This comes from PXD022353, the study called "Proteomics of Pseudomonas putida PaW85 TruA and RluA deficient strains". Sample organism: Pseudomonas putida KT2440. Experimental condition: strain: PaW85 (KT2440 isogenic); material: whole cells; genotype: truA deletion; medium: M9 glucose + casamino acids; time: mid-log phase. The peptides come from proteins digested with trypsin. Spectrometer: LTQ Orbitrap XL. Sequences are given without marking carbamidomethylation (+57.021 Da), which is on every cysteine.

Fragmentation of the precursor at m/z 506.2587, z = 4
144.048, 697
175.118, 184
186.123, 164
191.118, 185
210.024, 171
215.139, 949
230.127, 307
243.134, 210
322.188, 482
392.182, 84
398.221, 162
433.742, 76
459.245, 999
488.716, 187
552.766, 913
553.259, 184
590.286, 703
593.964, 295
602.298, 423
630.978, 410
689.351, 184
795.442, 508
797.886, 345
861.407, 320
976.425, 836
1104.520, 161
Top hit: LEGKDYIVKDGDVMHFR (0.99)
Mods: none | Mass error: +0.8 ppm | Matched intensity: 76% | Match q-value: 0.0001 | Species: Pseudomonas putida | Precursor neutral mass: 2021.006 Da | Order not fixed by the main ion series: L1-E2, G3-K4, D5-I7, G11-D12
Annotation: y_1 175.118 | y_2 322.188 | y_3 459.245 | y_3²⁺ 230.127 | y_4 590.286 | y_5 689.351 | y_7 861.407 | y_8 976.425 | y_8²⁺ 488.716 | y_9 1104.520 | y_9²⁺ 552.766 | y_10²⁺ 602.298 | y_13²⁺ 797.886 | y_15³⁺ 593.964 | b_2 243.134 | a_2 215.139 | internal GK 186.123 | internal DYI 392.182